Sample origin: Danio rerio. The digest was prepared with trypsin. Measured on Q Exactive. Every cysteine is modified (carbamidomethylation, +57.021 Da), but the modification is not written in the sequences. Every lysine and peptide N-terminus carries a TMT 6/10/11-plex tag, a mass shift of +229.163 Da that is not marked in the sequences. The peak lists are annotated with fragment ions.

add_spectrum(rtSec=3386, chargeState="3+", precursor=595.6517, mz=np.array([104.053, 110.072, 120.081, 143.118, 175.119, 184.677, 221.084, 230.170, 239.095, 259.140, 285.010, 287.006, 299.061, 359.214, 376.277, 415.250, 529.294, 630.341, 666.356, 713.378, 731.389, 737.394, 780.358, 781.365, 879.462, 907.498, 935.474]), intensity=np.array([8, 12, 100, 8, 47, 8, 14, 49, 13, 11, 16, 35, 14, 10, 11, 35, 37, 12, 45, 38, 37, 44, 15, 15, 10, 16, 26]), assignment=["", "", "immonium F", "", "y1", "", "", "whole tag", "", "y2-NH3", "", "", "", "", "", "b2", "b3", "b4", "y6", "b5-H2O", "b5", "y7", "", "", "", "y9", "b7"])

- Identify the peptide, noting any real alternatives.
  1) ANNTTFGLASGVFTR (confidence 99%)

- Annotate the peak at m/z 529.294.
  m/z 529.294 is due to b3, that is, the first 3 residues (ANN), charge 1+.

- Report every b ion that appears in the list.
  b2, b3, b4, b5 and b7.